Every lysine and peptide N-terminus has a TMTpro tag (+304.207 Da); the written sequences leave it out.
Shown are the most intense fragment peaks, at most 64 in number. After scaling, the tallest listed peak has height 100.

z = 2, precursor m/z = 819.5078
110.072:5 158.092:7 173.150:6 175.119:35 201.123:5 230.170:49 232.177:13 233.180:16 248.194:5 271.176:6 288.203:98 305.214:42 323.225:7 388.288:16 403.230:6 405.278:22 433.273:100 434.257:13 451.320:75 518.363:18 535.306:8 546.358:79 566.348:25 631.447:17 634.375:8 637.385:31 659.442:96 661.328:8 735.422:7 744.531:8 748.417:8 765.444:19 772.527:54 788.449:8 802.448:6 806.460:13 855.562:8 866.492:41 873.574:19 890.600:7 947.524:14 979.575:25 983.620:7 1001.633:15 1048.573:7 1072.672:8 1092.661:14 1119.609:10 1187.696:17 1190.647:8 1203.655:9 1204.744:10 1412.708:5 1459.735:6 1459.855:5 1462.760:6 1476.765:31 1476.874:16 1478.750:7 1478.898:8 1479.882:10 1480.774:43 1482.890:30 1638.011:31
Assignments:
m/z 451.320: y1 +K
m/z 566.348: y2 +D
m/z 637.385: y3 +A
m/z 765.444: y4 +Q
m/z 866.492: y5 +T
m/z 979.575: y6 +L
m/z 1092.661: y7 +L
m/z 433.273: b1 +Q
m/z 546.358: b2 +L
m/z 659.442: b3 +L
m/z 772.527: b4 +L
m/z 873.574: b5 +T
m/z 1001.633: b6 +Q
m/z 1072.672: b7 +A
m/z 1187.696: b8 +D
m/z 748.417: y4-NH3
m/z 855.562: b5-H2O
m/z 983.620: b6-H2O
m/z 405.278: a1
m/z 518.363: a2
m/z 631.447: a3
m/z 744.531: a4
m/z 1638.011: parent
m/z 305.214: tag ion
Peptide: QLLLTQADK (very high, 99%)
Chemical formula: C61[13C]14H130N14[15N]4O21
Calculated monoisotopic mass: 1637.0009 Da
Precursor mass error: +0.1 ppm
Matched intensity: 57%
Protein: Myosin regulatory light chain 2, atrial isoform (MYL7, Q01449)
Species: Homo sapiens
Precursor neutral mass: 1637.001 Da
Order taken from the database: none

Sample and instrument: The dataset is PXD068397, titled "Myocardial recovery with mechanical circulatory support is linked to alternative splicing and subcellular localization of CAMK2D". The biological material was derived from Homo sapiens. enzyme=trypsin. Data acquired on Q Exactive HF-X. Where isotope peaks gave a fragment's charge, it was converted to its singly charged m/z.